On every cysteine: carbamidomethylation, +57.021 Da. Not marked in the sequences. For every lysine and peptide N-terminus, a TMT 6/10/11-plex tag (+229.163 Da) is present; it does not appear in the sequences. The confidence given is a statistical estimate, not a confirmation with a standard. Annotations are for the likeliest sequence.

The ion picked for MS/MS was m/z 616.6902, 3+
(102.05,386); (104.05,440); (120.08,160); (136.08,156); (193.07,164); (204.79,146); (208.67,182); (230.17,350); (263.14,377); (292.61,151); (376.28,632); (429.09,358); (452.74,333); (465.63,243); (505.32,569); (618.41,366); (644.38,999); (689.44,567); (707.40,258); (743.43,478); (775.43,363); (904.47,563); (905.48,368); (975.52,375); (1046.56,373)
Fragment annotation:
- b_4, 644.38
- y_1, 376.28
- y_2, 505.32
- y_4, 689.44
- b_6, 904.47
- M immonium, 104.05
- E immonium, 102.05
- b_7, 975.52
- b_8, 1046.56
- y_3, 618.41
- b_5, 775.43
- tag ion, 230.17
Proposed sequence: TLEAMEAALALEK
Confidence in the match: 0.99
Modifications: only the fixed ones; Theoretical neutral mass: 1847.0480 Da; Error: +0.4 ppm; Backbone bonds with an ion: 9 of 12; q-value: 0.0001; Order not shown by the fragments: T1-A4

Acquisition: The biological material was derived from Rattus norvegicus. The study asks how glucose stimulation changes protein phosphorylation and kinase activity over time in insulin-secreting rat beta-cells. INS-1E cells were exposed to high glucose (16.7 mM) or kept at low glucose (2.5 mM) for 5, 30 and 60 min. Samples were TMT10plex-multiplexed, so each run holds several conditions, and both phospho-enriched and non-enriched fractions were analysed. The sample: strain: INS-1E; material: cell lysate; medium: Krebs-Ringer bicarbonate HEPES buffer; multiplexed conditions: high glucose 16.7 mM and low glucose 2.5 mM at 5, 30 and 60 min. Peptides were generated by digestion with trypsin. Instrument of acquisition: LTQ Orbitrap Elite.